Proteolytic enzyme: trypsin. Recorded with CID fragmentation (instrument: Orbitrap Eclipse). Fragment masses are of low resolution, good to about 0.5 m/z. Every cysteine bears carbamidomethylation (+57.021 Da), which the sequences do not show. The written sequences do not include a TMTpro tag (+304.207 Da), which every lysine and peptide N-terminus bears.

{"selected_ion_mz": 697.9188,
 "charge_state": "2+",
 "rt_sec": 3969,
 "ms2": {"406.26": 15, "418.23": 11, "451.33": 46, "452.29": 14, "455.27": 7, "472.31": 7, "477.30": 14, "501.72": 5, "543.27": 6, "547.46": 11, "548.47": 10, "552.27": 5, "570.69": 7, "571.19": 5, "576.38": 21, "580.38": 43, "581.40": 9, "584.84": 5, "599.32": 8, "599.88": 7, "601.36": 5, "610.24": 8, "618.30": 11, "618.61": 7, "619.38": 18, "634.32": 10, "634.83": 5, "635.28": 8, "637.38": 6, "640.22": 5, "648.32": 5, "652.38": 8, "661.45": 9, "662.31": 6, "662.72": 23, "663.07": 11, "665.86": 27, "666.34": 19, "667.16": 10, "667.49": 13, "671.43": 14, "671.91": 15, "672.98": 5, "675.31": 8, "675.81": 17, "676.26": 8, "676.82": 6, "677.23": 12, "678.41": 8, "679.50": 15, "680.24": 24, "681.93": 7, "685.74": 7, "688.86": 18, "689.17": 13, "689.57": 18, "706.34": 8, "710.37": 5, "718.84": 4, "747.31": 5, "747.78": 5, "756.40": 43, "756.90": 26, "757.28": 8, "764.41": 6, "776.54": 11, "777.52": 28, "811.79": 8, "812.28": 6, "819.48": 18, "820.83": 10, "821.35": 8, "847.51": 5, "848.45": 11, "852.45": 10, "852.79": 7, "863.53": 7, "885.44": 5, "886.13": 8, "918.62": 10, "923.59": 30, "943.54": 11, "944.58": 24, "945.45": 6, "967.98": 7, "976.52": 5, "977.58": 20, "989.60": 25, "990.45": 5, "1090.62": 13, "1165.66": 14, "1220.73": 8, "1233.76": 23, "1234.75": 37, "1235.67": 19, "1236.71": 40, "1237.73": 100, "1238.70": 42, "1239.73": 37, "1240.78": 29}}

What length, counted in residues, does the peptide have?
Peptide length = 10 residues.

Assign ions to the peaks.
ion	m/z
b1	406.26
y4-NH3	455.27
y4	472.31
b2	477.30
y5	543.27
b3	576.38
a4	661.45
b4-H2O	671.43
prec-H2O²⁺	688.86
y6	706.34
y7	819.48
b5	852.45
y8	918.62
b6	923.59
y9	989.60
y9 iso1	990.45
b9	1220.73

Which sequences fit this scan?
TAVLYAPTVR (99%)

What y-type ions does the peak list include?
y4, y5, y6, y7, y8 and y9.

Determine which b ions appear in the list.
b1, b2, b3, b5, b6 and b9.

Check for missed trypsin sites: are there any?
No missed cleavages.

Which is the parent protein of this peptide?
CDP-glycosylpolyol phosphate:glycosylpolyol glycosylpolyolphosphotransferase (KY5_3162c, A0A291Q8Q4), residues 541 to 550.